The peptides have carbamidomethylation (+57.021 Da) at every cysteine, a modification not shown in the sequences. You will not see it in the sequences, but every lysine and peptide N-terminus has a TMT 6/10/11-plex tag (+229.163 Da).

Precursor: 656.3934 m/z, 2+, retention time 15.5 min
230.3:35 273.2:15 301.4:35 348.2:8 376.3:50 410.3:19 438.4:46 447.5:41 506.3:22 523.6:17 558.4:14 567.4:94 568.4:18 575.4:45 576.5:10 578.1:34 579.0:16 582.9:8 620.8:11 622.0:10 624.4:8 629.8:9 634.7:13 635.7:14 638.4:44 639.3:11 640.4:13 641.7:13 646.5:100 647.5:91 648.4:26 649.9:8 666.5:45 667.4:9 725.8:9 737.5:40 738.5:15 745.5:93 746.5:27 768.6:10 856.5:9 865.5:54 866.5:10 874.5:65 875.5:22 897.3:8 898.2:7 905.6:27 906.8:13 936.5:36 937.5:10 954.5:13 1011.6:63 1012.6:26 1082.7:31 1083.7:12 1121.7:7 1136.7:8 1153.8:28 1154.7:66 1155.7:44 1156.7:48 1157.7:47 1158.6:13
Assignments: y1+ 376.3 | y2+ 447.5 | y3+ 575.4 | y4+ 646.5 | y5+ 745.5 | y6+ 874.5 | y7+ 1011.6 | y7++ 506.3 | b1+ 301.4 | b2+ 438.4 | b3+ 567.4 | b4+ 666.5 | b5+ 737.5 | b6+ 865.5 | b7+ 936.5 | y3-NH3+ 558.4 | a1+ 273.2 | a2+ 410.3 | b3+ iso1 568.4 | y3+ iso1 576.5 | b4+ iso1 667.4 | b5+ iso1 738.5 | y5+ iso1 746.5 | b6+ iso1 866.5 | y6+ iso1 875.5 | b7+ iso1 937.5 | y7+ iso1 1012.6
Interpretation: AHEVAQAK (0.99)
PTMs: only the fixed ones
Elemental formula: C52[13C]8H100N14[15N]2O16
Theoretical neutral mass: 1310.7712 Da
Mass error: +0.8 ppm
Matched intensity: 56%
Backbone bonds with an ion: 7 of 7
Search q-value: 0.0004
Observed mass: 1310.772 Da

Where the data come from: Source organism: Homo sapiens. The sample: material: GFP-trap pulldown from cultured cells; treatment: GFP-trap pull-down; method: TMT 10plex, high-pH fractionated, SPS-MS3, Proteome Discoverer result file. Proteins were digested with trypsin. Fragmentation mode: CID. Expect fragment mass errors of up to 0.5 m/z.